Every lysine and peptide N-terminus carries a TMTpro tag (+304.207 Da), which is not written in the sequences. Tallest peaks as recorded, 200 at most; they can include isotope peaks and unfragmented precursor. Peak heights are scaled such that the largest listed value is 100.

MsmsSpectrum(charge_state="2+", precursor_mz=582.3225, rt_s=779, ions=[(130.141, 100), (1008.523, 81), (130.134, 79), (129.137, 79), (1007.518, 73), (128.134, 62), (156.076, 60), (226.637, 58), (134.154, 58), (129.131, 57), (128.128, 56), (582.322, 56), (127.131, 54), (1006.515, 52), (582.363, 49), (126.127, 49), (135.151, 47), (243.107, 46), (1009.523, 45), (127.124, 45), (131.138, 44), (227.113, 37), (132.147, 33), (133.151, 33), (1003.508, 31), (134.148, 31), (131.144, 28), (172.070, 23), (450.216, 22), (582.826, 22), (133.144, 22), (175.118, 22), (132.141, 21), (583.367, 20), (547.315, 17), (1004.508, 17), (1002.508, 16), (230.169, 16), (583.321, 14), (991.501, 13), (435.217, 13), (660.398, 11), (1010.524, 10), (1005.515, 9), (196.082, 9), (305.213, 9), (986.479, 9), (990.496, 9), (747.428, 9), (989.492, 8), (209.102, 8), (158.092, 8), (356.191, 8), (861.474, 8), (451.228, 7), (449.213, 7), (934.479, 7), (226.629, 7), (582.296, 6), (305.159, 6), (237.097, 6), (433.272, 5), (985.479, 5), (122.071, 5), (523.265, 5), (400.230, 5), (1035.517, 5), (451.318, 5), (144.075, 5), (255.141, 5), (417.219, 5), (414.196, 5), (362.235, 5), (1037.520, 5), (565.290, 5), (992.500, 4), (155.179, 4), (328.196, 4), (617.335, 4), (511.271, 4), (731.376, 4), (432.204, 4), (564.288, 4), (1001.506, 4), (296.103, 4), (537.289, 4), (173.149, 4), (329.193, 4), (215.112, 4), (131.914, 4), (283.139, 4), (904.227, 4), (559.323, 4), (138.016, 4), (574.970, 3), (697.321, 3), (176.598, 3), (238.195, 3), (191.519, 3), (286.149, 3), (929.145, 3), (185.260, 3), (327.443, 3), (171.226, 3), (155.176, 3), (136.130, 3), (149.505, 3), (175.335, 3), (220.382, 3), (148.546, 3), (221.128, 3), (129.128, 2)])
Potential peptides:
1) GANLSGGQR | 0.90
Precursor mass error: -6.4 ppm; Matched intensity: 53%; Bonds covered: 7 of 8; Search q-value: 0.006; Protein: ATP-binding cassette sub-family C member 5 (Abcc5, Q9R1X5); Organism: Mus musculus; Neutral mass: 1162.630 Da
What each peak is:
126.13 tag reporter
127.12 tag reporter
127.13 tag reporter
128.13 tag reporter
128.13 tag reporter
129.13 tag reporter
129.13 tag reporter
129.14 tag reporter
130.13 tag reporter
130.14 tag reporter
131.14 tag reporter
131.14 tag reporter
132.14 tag reporter
132.15 tag reporter
133.14 tag reporter
133.15 tag reporter
134.15 tag reporter
134.15 tag reporter
135.15 tag reporter
158.09 y1-NH3
175.12 y1
286.15 y2-NH3
305.21 intact tag
362.24 b1
417.22 y4
433.27 b2
547.32 b3
582.32 precursor++
582.83 precursor++ isotope
617.34 y6
660.40 b4
731.38 y7
747.43 b5
861.47 b7

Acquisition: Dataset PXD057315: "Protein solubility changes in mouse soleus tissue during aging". The sample was sourced from Mus musculus. Experimental condition: run type: fraction series; material: soleus muscle; fraction: 54. The protein sample was treated with trypsin for digestion. Acquisition details: instrument Orbitrap Exploris 480, fragmentation HCD.